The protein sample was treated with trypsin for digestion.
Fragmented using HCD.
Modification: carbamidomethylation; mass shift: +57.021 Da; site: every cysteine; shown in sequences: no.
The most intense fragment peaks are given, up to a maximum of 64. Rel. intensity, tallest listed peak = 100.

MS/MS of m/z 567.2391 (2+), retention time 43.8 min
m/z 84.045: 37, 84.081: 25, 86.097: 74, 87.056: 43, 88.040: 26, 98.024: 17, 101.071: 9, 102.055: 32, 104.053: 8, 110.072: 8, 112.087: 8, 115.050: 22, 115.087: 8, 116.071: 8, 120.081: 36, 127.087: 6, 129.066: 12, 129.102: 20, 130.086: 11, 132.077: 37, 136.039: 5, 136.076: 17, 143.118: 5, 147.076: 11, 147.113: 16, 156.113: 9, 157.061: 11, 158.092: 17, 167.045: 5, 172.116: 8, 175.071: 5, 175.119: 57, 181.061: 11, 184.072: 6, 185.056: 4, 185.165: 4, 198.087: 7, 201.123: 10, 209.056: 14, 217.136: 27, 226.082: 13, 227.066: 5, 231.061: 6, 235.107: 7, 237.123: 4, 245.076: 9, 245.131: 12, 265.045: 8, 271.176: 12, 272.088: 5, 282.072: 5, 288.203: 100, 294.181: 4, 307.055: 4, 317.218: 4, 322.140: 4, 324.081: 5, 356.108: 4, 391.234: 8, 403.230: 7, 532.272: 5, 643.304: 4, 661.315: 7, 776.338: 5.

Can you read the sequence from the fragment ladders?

Precursor: m/z 567.2391; charge: 2+; neutral mass: 1132.464 Da.

y series, C-terminal residue first, counted from water plus a proton (19.018):
y1 175.119: +156.101 = R
y2 288.203: +113.084 = L/I
y3 403.230: +115.027 = D
y4 532.272: +129.042 = E
y5 661.315: +129.043 = E
y6 776.338: +115.023 = D
Remainder from the last y ion to MH+: 357.13 = an unresolved gap

These steps get as far as [357.13 Da]DEEDLR, leaving the gaps open. Leu and Ile weigh the same, so both are written L.

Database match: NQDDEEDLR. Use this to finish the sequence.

The gap of 357.13 is NQD, calculated 357.128.
Its calculated mass is 1132.463 Da, and the precursor gives 1132.464.

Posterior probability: 99%
Peaks accounted for:
* 84.045 = imm E-H2O
* 86.097 = imm L/I
* 87.056 = a1
* 88.040 = imm D
* 101.071 = imm Q
* 102.055 = imm E
* 112.087 = imm R-NH3
* 158.092 = y1-NH3
* 175.119 = y1
* 226.082 = b2-NH3
* 271.176 = y2-NH3
* 288.203 = y2
* 403.230 = y3
* 532.272 = y4
* 643.304 = y5-H2O
* 661.315 = y5
* 776.338 = y6